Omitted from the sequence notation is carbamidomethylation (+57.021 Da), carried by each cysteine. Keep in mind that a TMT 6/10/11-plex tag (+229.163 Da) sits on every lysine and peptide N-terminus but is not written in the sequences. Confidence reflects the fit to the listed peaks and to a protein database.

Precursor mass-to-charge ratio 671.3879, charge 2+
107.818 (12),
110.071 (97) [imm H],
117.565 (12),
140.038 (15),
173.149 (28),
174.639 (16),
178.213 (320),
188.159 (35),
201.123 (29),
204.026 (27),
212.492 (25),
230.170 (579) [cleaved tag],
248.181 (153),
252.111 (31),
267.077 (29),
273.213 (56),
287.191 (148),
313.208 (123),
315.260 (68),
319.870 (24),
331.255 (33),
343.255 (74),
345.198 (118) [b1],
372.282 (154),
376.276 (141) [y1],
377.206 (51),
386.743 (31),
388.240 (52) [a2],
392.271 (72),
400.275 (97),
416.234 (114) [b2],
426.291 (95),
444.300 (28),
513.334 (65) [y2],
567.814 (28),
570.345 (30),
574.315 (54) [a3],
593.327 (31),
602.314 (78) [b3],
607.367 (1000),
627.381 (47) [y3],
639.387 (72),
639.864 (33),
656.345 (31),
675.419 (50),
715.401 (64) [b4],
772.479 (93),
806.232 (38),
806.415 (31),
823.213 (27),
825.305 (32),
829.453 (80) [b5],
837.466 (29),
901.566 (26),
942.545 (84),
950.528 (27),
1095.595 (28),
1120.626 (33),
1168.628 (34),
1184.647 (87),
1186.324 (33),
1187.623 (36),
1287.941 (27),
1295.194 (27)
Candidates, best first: {"DAWLNHK": "near certain, 99%"}
Modified residues: only the fixed ones
Molecular formula: C56[13C]8H98N14[15N]2O15
Monoisotopic mass: 1340.7607 Da
Mass error: +0.4 ppm
Share of listed intensity explained: 28%
From protein: Histone-lysine N-methyltransferase Smyd1 (Smyd1, P97443)
Protein's organism: Mus musculus
Residues the ladder does not order: none

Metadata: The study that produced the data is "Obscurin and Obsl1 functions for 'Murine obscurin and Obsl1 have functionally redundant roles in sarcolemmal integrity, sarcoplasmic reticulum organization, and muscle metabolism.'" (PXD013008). This sample is of Mus musculus origin. Sample details: run type: fraction series; material: soleus muscle. The protein sample was treated with trypsin for digestion. Spectra were recorded on LTQ Orbitrap Elite using HCD fragmentation.